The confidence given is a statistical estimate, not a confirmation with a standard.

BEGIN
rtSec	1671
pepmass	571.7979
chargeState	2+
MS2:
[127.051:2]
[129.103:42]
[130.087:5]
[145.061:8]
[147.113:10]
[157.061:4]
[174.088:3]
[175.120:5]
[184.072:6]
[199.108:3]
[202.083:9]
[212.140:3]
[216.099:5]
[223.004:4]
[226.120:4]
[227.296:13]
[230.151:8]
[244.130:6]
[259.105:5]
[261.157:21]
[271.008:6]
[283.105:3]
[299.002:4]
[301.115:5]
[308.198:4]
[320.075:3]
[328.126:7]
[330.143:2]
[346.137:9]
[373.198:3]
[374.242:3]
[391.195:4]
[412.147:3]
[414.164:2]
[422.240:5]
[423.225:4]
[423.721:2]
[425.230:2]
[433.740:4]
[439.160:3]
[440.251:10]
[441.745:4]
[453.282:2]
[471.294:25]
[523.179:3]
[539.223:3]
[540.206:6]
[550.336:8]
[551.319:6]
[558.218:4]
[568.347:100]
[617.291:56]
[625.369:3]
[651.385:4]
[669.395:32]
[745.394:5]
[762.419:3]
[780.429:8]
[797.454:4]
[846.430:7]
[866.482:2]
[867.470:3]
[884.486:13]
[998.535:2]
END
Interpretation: GSNSQTPPLNK (fairly confident)
Modified residues: none
Formula: C47H79N15O18
Mass error: +7.4 ppm
Matched intensity: 65%
Cleavages seen: 9 of 10
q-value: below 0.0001
Precursor neutral mass: 1141.581 Da
Explained peaks: 127.051 -> b2-18, 129.103 -> y1-18, 130.087 -> y1-17, 145.061 -> b2, 147.113 -> y1, 174.088 -> int(SN-28), 184.072 -> int(SN-18), 199.108 -> int(TP), 202.083 -> int(SN), 216.099 -> int(SQ), 244.130 -> y2-17, 259.105 -> b3, 261.157 -> y2, 308.198 -> int(PPL), 328.126 -> b4-18, 330.143 -> int(NSQ), 346.137 -> b4, 374.242 -> y3, 422.240 -> int(PPLN), 433.740 -> y8-18(2+), 453.282 -> y4-18, 471.294 -> y4, 551.319 -> y5-17, 558.218 -> b6-17, 568.347 -> y5, 651.385 -> y6-18, 669.395 -> y6, 780.429 -> y7-17, 797.454 -> y7, 866.482 -> y8-18, 884.486 -> y8, 998.535 -> y9

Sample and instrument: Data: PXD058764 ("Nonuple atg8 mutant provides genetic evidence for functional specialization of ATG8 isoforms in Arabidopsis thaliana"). The sample originates from Arabidopsis thaliana. Conditions of this sample: strain: Col-0; material: seedlings, 7-day-old; extract: streptavidin pull-down of biotinylated proteins, on-bead trypsin digest. Digest: trypsin. Note that the data were acquired on Orbitrap Exploris 480 with HCD fragmentation.